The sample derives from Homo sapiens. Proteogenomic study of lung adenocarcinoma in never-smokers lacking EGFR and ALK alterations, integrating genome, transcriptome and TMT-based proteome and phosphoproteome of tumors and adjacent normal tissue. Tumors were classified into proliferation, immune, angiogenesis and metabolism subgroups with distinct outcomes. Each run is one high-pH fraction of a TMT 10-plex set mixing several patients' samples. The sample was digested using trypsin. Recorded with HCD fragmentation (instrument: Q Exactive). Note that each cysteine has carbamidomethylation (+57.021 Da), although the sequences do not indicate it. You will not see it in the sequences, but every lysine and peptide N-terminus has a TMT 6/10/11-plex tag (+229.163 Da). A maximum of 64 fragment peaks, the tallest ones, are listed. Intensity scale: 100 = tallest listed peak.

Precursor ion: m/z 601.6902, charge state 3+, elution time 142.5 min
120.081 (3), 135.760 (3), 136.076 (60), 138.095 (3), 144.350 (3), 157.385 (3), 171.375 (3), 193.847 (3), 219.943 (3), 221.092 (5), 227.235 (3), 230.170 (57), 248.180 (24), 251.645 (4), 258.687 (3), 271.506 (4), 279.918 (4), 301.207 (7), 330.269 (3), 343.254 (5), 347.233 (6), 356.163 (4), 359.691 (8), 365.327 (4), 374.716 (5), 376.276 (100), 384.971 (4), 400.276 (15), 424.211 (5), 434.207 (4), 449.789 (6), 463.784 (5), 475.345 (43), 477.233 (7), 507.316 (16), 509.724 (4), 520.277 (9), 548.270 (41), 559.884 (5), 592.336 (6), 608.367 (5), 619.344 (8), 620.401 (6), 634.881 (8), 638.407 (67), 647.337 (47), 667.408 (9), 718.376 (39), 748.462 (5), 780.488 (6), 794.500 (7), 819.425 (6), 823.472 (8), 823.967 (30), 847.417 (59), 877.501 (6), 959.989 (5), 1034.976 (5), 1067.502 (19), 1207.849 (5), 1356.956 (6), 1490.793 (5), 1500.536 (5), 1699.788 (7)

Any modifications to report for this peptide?
The answer is no.

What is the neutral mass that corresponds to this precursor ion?
The neutral mass is 1802.049 Da, from (m/z − 1.00728) × 3.

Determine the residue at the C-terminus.
Lysine, written K.

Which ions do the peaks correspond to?
376.276: y1, 230.170: whole tag, 507.316: y2, 400.276: b2, 667.408: b4-NH3, 301.207: b1, 780.488: b5-NH3, 877.501: y5, 620.401: y3, 592.336: b8 2+, 463.784: b6 2+, 748.462: y4

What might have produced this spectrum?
{"AVQRLEEQLMK": "99%"}
Likely interfering peptide: SCAVAEYGVYVK, charge 3, m/z 602.00; its peaks: 475.345: y2, 477.233: b2, 548.270: b3, 638.407: y3, 647.337: b4, 718.376: b5, 794.500: y5, 847.417: b6, 1067.502: b8